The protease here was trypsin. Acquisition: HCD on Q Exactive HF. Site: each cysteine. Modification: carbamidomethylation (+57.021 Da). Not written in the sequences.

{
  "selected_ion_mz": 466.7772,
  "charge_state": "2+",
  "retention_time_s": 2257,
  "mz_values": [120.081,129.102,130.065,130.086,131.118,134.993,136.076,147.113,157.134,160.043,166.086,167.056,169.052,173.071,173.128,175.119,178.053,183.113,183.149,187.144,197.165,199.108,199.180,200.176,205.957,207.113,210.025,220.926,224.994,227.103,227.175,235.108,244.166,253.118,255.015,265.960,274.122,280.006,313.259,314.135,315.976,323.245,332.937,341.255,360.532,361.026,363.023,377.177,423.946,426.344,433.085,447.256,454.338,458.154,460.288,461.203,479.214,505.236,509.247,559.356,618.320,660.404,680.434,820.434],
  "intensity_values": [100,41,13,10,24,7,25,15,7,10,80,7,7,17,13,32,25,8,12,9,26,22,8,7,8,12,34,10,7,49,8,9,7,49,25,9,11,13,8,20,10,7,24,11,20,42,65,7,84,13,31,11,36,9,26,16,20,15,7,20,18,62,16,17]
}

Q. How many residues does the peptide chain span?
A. 8 residues long.

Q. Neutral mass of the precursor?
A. 931.540 Da, the result of (m/z minus 1.00728) times 2.

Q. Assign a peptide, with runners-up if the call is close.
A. KVLLPESF [0.95]

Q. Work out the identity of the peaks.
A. 166.086: y1, 253.118: y2, 479.214: y4, 341.255: b3, 454.338: b4, 680.434: b6, 235.108: y2-H2O, 461.203: y4-H2O, 323.245: b3-H2O, 200.176: a2, 313.259: a3, 426.344: a4, 314.135: internal PES, 120.081: imm F

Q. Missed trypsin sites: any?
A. Yes: after K1 (1 in all).